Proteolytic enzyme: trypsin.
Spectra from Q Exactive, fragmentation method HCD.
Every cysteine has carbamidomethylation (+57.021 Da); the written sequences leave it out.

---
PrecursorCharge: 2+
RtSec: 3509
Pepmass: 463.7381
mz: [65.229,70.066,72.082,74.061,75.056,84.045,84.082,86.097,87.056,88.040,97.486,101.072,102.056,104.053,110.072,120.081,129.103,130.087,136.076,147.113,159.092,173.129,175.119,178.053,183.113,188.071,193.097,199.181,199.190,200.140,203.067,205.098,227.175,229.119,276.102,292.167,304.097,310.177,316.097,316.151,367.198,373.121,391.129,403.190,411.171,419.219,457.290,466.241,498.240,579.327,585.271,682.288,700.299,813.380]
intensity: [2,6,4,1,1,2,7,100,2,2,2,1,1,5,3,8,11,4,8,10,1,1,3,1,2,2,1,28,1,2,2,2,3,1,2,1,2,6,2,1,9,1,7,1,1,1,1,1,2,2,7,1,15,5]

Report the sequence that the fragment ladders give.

The precursor has m/z 463.7381 and charge 2+, which gives a neutral mass of 925.462 Da.

The y series goes from the C-terminus, and its starting value is water plus a proton (19.018):
y1 147.113: +128.095 = K
y2 310.177: +163.064 = Y
y3 367.198: +57.021 = G
y4 498.240: +131.042 = M
y5 585.271: +87.031 = S
y6 700.299: +115.028 = D
y7 813.380: +113.081 = L/I
Subtract the last y ion from the whole peptide (MH+): 113.09 = L/I

Record: peptide LLDSMGYK, matched; mass 925.458 Da, calculated. The ladders do not distinguish L from I.

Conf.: 99%
Peaks accounted for: 84.082 (immonium K-NH3), 86.097 (immonium L/I), 88.040 (immonium D), 104.053 (immonium M), 129.103 (y1-H2O+), 130.087 (y1-NH3+), 136.076 (immonium Y), 147.113 (y1+), 199.181 (a2+), 203.067 (int. DS), 227.175 (b2+), 229.119 (int. LD), 276.102 (int. SMG), 292.167 (y2-H2O+), 310.177 (y2+), 316.151 (int. LDS), 367.198 (y3+), 391.129 (int. DSMG), 498.240 (y4+), 585.271 (y5+), 682.288 (y6-H2O+), 700.299 (y6+), 813.380 (y7+)